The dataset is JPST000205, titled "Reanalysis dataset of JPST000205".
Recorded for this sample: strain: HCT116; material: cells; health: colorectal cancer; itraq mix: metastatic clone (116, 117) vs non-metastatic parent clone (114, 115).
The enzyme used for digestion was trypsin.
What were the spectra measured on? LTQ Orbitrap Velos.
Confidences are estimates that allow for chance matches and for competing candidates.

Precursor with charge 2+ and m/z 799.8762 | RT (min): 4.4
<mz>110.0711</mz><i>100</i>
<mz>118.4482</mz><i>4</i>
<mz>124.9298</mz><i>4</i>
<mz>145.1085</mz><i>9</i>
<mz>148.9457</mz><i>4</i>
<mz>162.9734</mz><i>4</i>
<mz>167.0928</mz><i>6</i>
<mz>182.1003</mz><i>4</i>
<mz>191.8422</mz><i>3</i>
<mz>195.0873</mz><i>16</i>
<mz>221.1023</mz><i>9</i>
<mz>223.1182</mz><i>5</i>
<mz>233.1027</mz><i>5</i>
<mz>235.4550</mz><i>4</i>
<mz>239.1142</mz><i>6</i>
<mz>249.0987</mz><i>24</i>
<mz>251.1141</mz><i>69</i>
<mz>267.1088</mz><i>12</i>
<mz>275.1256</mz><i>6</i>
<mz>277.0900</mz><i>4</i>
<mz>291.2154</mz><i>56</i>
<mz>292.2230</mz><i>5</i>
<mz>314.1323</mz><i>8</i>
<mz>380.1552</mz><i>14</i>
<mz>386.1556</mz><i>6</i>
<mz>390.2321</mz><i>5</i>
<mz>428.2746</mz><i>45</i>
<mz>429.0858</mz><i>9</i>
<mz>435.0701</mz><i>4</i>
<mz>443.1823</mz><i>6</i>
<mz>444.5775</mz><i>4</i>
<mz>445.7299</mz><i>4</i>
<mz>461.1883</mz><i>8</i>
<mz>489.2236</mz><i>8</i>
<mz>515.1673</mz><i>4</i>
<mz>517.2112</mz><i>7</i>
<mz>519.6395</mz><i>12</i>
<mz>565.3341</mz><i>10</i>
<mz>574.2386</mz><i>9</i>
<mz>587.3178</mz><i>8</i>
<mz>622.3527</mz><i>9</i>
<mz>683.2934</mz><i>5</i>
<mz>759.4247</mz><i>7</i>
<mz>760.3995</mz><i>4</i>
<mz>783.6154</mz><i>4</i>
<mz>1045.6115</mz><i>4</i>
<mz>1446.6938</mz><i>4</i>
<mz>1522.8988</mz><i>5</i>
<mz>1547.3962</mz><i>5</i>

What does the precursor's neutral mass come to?
1597.738 Da, obtained as 2 × (m/z − 1.00728).

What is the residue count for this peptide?
Residue count: 12.

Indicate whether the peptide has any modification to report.
Yes, modified as follows: acetylation on the N-terminus and an iTRAQ 4-plex tag on K12.

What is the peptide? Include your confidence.
[Acetyl]-AHEHGHEHGHHK[iTRAQ4plex]
Chance of being right: 99%

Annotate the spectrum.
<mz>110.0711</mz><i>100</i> H immonium
<mz>118.4482</mz><i>4</i> ?
<mz>124.9298</mz><i>4</i> ?
<mz>145.1085</mz><i>9</i> whole tag
<mz>148.9457</mz><i>4</i> ?
<mz>162.9734</mz><i>4</i> ?
<mz>167.0928</mz><i>6</i> int. HG-CO
<mz>182.1003</mz><i>4</i> ?
<mz>191.8422</mz><i>3</i> ?
<mz>195.0873</mz><i>16</i> int. HG
<mz>221.1023</mz><i>9</i> ?
<mz>223.1182</mz><i>5</i> a2
<mz>233.1027</mz><i>5</i> b2-H2O
<mz>235.4550</mz><i>4</i> ?
<mz>239.1142</mz><i>6</i> int. HE-CO
<mz>249.0987</mz><i>24</i> int. HE-H2O
<mz>251.1141</mz><i>69</i> b2
<mz>267.1088</mz><i>12</i> int. HE
<mz>275.1256</mz><i>6</i> int. HH
<mz>277.0900</mz><i>4</i> ?
<mz>291.2154</mz><i>56</i> y1
<mz>292.2230</mz><i>5</i> ?
<mz>314.1323</mz><i>8</i> ?
<mz>380.1552</mz><i>14</i> b3
<mz>386.1556</mz><i>6</i> ?
<mz>390.2321</mz><i>5</i> ?
<mz>428.2746</mz><i>45</i> y2
<mz>429.0858</mz><i>9</i> ?
<mz>435.0701</mz><i>4</i> ?
<mz>443.1823</mz><i>6</i> ?
<mz>444.5775</mz><i>4</i> ?
<mz>445.7299</mz><i>4</i> ?
<mz>461.1883</mz><i>8</i> int. HEHG
<mz>489.2236</mz><i>8</i> a4
<mz>515.1673</mz><i>4</i> ?
<mz>517.2112</mz><i>7</i> b4
<mz>519.6395</mz><i>12</i> ?
<mz>565.3341</mz><i>10</i> y3
<mz>574.2386</mz><i>9</i> b5
<mz>587.3178</mz><i>8</i> ?
<mz>622.3527</mz><i>9</i> y4
<mz>683.2934</mz><i>5</i> ?
<mz>759.4247</mz><i>7</i> ?
<mz>760.3995</mz><i>4</i> ?
<mz>783.6154</mz><i>4</i> ?
<mz>1045.6115</mz><i>4</i> ?
<mz>1446.6938</mz><i>4</i> ?
<mz>1522.8988</mz><i>5</i> ?
<mz>1547.3962</mz><i>5</i> ?

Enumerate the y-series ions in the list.
y1, y2, y3 and y4.